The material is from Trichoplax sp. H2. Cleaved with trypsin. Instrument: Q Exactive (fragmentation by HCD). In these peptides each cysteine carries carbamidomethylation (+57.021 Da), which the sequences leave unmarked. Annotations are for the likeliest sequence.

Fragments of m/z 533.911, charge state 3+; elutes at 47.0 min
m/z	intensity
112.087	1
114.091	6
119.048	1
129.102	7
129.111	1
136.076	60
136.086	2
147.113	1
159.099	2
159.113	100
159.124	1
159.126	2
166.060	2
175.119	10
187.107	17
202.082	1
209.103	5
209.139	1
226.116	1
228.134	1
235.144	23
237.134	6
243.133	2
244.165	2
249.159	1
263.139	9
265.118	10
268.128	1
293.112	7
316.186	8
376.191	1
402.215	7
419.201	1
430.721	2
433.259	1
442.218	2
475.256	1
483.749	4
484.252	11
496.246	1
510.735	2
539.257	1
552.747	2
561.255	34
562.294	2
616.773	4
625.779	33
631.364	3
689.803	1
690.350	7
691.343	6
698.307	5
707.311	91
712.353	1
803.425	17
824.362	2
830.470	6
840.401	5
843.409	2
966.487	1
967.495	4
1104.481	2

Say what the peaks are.
ion	m/z
R-NH3 immonium	112.087
Y immonium	136.076
a2	159.113
y1	175.119
b2	187.107
int. NS	202.082
int. VY-CO	235.144
int. VY	263.139
int. YE-CO	265.118
int. YE	293.112
y5++	316.186
y3	376.191
y7++	430.721
y4	475.256
y8++	510.735
y9-NH3++	552.747
y9++	561.255
y10-H2O++	616.773
y10++	625.779
y5	631.364
y11-H2O++	698.307
y11++	707.311
y7-NH3	843.409
y9-NH3	1104.481

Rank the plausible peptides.
SVYETCNDRVNSR 99%

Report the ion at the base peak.
At m/z 159.113 the ion is a2, which denotes the first 2 residues (SV), charge 1+, minus CO.